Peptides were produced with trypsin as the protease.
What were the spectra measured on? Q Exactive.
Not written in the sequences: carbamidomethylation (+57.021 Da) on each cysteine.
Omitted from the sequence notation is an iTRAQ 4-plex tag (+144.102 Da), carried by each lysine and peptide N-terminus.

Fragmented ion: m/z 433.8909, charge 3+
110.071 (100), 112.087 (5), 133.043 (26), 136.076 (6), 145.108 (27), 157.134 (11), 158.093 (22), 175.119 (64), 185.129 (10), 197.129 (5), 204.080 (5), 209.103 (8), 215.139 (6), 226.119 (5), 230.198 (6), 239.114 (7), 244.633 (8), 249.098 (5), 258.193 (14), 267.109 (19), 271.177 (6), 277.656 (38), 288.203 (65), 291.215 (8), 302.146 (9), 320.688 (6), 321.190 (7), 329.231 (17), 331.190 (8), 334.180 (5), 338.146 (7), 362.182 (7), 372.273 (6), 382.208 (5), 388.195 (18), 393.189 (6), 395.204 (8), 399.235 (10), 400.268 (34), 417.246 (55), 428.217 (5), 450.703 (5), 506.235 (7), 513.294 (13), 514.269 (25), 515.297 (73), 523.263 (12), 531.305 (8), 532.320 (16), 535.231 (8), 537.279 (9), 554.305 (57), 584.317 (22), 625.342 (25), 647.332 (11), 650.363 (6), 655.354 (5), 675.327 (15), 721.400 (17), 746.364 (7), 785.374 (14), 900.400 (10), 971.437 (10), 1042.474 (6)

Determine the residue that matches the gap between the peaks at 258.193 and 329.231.
For a gap of 71.038, the match is alanine (A), with residue mass 71.037.

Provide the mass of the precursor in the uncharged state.
The neutral mass is 1298.651 Da, from (m/z − 1.00728) × 3.

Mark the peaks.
{"y1": 175.119, "y2": 288.203, "y3": 417.246, "y4": 554.305, "y4^2+": 277.656, "y5": 625.342, "y6": 785.374, "y6^2+": 393.189, "y7": 900.400, "y7^2+": 450.703, "y8": 971.437, "y9": 1042.474, "b1": 258.193, "b2": 329.231, "b3": 400.268, "b4": 515.297, "b5": 675.327, "b6": 746.364, "y1-17": 158.093, "y2-17": 271.177, "y3-18": 399.235, "y4-17": 537.279, "a1": 230.198, "a3": 372.273, "a5": 647.332, "p-17^3+": 428.217, "int(AH)": 209.103, "int(HE-28)": 239.114, "int(HE-18)": 249.098, "int(HE)": 267.109, "int(AHE)": 338.146, "imm(H)": 110.071, "imm(R-17)": 112.087, "imm(C(cam))": 133.043, "tag ion": 145.108}

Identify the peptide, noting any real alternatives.
LAADCAHELR (secure)

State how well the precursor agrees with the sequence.
The theoretical value, m/z 433.8914, yields a relative error of -1.1 ppm.